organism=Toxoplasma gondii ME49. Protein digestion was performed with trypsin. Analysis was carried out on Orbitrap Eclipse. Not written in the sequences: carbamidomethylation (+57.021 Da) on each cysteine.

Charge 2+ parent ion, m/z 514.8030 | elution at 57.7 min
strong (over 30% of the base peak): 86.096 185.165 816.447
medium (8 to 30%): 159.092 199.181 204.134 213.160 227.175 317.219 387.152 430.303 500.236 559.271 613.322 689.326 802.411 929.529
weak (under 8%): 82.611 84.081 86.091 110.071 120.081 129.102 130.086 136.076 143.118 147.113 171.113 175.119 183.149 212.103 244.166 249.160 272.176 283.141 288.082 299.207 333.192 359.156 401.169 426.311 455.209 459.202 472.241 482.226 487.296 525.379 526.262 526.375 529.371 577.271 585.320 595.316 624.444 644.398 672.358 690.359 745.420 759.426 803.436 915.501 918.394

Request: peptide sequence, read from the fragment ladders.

Given a precursor m/z of 514.8030 and a charge of 2+, the neutral mass equals 1027.591 Da.

We read the y series from the C-terminus, starting from water plus a proton (19.018):
y1 147.113: +128.095 = K
y2 204.134: +57.021 = G
y3 317.219: +113.085 = L/I
y4 430.303: +113.084 = L/I
y5 529.371: +99.068 = V
y6 644.398: +115.027 = D
y7 759.426: +115.028 = D
y8 816.447: +57.021 = G
y9 929.529: +113.082 = L/I
Remaining mass between the last y ion and MH+: 99.07 = V

b ladder, starting at 1.007 for a proton, read from the N-terminus:
b2 213.160: +212.153 = a gap that could be L/I + V
b ion 500.236: +287.076 = a stretch of undetermined residues

Sequence matched: VLGDDVIIGK (theoretical mass 1027.591 Da). Caveat: nothing in these steps tells L from I.

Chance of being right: 99%
Fragment assignments: imm. K-NH3 at 84.081, imm. L/I at 86.096, y1-H2O at 129.102, y1-NH3 at 130.086, internal LG-CO at 143.118, y1 at 147.113, internal LG at 171.113, a2 at 185.165, internal II-CO at 199.181, y2 at 204.134, b2 at 213.160, internal II at 227.175, internal GDD at 288.082, y3-H2O at 299.207, y3 at 317.219, internal GDDV at 387.152, internal LGDD at 401.169, y4 at 430.303, a5 at 472.241, b5-H2O at 482.226, b5 at 500.236, y5 at 529.371, y6 at 644.398, y7 at 759.426, y8 at 816.447, y9 at 929.529